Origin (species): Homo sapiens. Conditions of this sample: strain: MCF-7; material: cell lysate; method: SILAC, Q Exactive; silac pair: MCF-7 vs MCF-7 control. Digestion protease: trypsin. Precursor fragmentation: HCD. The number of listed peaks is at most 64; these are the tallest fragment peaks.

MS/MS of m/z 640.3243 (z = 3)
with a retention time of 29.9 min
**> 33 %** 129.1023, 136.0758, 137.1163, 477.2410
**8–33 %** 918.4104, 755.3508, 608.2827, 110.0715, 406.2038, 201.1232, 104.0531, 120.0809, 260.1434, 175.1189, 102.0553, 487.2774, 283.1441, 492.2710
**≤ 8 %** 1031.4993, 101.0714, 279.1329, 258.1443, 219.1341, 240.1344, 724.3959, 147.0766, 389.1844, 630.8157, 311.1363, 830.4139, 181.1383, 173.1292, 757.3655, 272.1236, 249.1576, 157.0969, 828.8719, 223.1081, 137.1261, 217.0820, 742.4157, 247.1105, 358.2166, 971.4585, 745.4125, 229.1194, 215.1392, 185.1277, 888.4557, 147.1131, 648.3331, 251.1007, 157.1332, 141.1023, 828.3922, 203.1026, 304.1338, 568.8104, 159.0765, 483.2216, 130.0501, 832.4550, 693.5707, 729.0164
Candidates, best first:
* MKEKQDKIYFMAGSSR (prob. 99%)
Mods: none
Chemical formula: C83H135N23O25S2
Mass error: +3.6 ppm
Share of listed intensity explained: 50%
From protein: Endoplasmin (HSP90B1, P14625)
Taxon: Homo sapiens
Observed mass: 1917.951 Da
Stretches of unproven order: M1-K2, K4-K7, G13-S15
Peak labels: 136.0758 Y immonium; 477.2410 y5+; 918.4104 y8+; 755.3508 y7+; 608.2827 y6+; 406.2038 y4+; 104.0531 M immonium; 120.0809 F immonium; 260.1434 b2+; 175.1189 y1+; 102.0553 E immonium; 283.1441 internal YF-CO; 492.2710 b8-H2O++; 1031.4993 y9+; 101.0714 Q immonium; 258.1443 internal KE; 240.1344 internal KE-H2O; 389.1844 b3+; 311.1363 internal YF; 830.4139 y14++; 888.4557 b7+